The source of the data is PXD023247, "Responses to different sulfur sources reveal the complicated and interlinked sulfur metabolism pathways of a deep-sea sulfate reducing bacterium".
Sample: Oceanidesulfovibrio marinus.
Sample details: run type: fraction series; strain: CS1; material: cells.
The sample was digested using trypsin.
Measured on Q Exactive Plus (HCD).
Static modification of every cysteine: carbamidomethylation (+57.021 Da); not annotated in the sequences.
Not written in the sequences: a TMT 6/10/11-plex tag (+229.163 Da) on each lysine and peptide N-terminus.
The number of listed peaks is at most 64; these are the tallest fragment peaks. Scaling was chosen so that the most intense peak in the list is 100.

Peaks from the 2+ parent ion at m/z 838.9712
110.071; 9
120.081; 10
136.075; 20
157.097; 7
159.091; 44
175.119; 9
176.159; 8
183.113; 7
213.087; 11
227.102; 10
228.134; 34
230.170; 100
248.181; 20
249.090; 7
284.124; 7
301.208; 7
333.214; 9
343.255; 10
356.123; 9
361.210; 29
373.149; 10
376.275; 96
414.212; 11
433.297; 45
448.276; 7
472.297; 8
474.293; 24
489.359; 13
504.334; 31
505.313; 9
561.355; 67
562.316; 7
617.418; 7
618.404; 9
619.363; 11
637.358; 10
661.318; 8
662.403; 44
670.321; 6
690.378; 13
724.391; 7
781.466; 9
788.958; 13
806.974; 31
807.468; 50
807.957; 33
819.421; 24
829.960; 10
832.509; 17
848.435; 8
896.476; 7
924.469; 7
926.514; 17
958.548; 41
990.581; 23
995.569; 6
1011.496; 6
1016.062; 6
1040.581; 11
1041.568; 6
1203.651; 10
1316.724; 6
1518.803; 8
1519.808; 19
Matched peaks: y1 +K at 376.275, y2 +E at 505.313, y3 +L at 618.404, y4 +Y at 781.466, y7 +STA at 1040.581, y8 +Y at 1203.651, y9 +L at 1316.724, b1 +M at 361.210, b2 +L at 474.293, b3 +Y at 637.358, b4 +S at 724.391, b6 +TA at 896.476, a1 at 333.214, precursor-H2O^2 at 829.960, imm(Y) at 136.075, whole tag at 230.170
Ranked matches: {"MLYSTAYLEK": "99%"}
Precursor error: +1.1 ppm | Explained intensity: 31% | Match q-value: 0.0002 | Protein: Transcriptional repressor (DQK91_16980, A0A6P1ZEC3) | Observed mass: 1675.928 Da